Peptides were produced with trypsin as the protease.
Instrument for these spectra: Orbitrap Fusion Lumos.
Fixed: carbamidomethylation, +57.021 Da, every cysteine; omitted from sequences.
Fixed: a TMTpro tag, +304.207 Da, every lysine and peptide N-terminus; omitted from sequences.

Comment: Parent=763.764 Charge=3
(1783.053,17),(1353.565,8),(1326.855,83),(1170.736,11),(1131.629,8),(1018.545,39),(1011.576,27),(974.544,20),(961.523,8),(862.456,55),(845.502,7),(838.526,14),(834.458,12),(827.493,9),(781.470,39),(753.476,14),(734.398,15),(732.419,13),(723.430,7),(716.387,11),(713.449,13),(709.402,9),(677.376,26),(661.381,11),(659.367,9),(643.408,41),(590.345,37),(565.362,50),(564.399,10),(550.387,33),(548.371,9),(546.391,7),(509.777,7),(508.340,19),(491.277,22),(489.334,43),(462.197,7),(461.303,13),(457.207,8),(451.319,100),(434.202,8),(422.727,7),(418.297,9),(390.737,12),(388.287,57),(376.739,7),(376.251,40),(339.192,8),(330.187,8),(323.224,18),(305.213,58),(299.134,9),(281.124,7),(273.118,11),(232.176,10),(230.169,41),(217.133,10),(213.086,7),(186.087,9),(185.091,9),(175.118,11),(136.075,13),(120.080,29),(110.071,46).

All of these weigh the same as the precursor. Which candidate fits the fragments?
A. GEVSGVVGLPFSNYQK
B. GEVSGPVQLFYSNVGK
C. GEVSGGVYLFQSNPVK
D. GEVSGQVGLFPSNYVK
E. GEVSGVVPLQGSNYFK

Final answer: D, GEVSGQVGLFPSNYVK. Totals of matched b and y ions: 5 for A, 6 for B, 6 for C, 13 for D and 5 for E.

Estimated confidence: 0.99
Assignments: 120.08 imm(F), 136.08 imm(Y), 273.12 internal SGQ, 281.12 internal PSN-H2O, 299.13 internal PSN, 305.21 intact tag, 451.32 y_1, 462.20 internal PSNY, 491.28 b_2, 550.39 y_2, 590.35 b_3, 659.37 b_4-H2O, 677.38 b_4, 713.45 y_3, 716.39 b_5-H2O, 734.40 b_5, 827.49 y_4, 834.46 a_6, 862.46 b_6, 961.52 b_7, 1011.58 y_6, 1018.55 b_8, 1131.63 b_9